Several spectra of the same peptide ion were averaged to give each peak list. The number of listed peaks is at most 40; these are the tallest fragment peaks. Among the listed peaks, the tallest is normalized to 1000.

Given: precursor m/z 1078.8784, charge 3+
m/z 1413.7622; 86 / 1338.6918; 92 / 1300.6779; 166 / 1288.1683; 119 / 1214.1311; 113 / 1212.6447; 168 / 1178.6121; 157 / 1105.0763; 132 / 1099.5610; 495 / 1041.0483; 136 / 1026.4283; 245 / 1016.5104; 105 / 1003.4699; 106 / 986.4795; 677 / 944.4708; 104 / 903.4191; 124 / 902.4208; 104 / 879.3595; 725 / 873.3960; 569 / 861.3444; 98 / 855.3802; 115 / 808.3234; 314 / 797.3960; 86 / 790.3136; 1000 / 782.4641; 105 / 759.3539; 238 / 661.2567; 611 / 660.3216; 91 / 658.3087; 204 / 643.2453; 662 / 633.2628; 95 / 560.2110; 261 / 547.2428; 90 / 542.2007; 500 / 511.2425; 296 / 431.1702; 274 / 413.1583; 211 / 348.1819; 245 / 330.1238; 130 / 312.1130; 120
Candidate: [Acetyl]-ASETETFAFQAEINQLLSLIINTFYSNK (99%)
Modifications: acetylation on the N-terminus
Elemental formula: C147H224N34O48
Bonds covered: 16 of 27
Annotation: 312.1130 -> b3-H2O; 330.1238 -> b3; 348.1819 -> y3; 413.1583 -> b4-H2O; 431.1702 -> b4; 511.2425 -> y4; 542.2007 -> b5-H2O; 560.2110 -> b5; 633.2628 -> a6; 643.2453 -> b6-H2O; 658.3087 -> y5; 661.2567 -> b6; 759.3539 -> y6; 790.3136 -> b7-H2O; 808.3234 -> b7; 855.3802 -> y7-H2O; 861.3444 -> b8-H2O; 873.3960 -> y7; 879.3595 -> b8; 986.4795 -> y8; 1026.4283 -> b9; 1041.0483 -> y18^2+; 1099.5610 -> y9; 1105.0763 -> y19^2+; 1178.6121 -> y20^2+; 1212.6447 -> y10; 1214.1311 -> y21^2+

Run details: The origin of the sample is Zea mays. Ions fragmented via CID.